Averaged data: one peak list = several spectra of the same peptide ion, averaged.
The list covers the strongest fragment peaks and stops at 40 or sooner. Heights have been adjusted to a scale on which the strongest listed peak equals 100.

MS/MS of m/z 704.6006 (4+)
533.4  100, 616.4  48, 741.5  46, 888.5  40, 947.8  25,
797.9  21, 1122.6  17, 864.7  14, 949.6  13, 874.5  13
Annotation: y5 (533.4) | b8 (741.5) | b9 (888.5) | b18^2+ (947.8) | b15^2+ (797.9) | y10 (1122.6)
Top hit: HAAGTVGFFWLVNHGVAEELM[Oxidation]GGMLR
Probability correct: 55%

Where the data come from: Taxon: Zea mays. The peptide ions were fragmented by HCD. Expect fragment mass errors of up to 0.5 m/z.